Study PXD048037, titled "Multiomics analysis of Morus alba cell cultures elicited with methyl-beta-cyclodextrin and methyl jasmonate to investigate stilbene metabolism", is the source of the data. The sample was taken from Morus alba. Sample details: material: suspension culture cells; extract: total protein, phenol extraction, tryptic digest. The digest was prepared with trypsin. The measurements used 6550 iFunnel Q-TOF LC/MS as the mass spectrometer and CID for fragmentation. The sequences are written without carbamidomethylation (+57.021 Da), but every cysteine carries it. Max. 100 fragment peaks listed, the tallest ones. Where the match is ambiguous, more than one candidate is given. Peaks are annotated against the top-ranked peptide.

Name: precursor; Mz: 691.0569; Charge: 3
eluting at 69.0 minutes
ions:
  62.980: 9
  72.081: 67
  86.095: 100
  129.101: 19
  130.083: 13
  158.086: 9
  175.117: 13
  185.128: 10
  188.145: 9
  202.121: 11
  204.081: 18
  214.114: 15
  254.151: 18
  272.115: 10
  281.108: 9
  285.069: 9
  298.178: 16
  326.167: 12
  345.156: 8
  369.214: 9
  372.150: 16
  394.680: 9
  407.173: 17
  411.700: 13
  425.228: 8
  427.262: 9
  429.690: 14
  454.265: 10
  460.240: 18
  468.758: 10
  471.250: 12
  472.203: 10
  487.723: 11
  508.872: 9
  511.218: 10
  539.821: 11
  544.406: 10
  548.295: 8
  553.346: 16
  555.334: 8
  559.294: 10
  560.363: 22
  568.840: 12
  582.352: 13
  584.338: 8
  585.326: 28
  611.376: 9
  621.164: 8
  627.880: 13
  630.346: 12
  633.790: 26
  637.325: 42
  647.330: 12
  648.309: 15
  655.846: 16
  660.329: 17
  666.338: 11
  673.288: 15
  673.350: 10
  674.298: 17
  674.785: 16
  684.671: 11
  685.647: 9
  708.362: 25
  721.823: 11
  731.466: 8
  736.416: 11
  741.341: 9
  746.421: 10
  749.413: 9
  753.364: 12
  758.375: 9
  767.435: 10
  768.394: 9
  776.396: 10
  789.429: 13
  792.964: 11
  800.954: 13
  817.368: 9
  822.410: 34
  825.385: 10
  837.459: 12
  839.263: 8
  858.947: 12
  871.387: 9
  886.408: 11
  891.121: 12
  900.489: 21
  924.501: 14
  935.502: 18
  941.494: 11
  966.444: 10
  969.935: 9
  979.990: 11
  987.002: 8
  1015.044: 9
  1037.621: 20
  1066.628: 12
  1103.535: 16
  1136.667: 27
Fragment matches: 72.081 = Imm-V | 86.095 = Imm-L/I | 129.101 = y(1)-H2O | 254.151 = b(3)-H2O | 326.167 = PDL internal | 411.700 = y(9)^2 | 454.265 = LKPD internal | 471.250 = b(5) | 568.840 = b(11)^2 | 584.338 = b(6) | 637.325 = y(7) | 708.362 = y(8) | 746.421 = b(15)^2 | 800.954 = y(16)^2 | 822.410 = y(9) | 900.489 = y(18)^2 | 924.501 = b(9) | 935.502 = y(10) | 1136.667 = b(11)
Possible peptides:
* ASIQALKPDLVINAGTAGGFK | high, 90%
Mods: none | Theoretical neutral mass: 2070.1473 Da | Share of listed intensity explained: 33% | Backbone bonds with an ion: 9 of 20 | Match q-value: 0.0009 | Measured neutral mass: 2070.149 Da | Cleavage: one end was not made by the enzyme | Residues whose order the peaks leave open: A1-I3, Q4-A5, K7-D9, L10-V11, T16-K21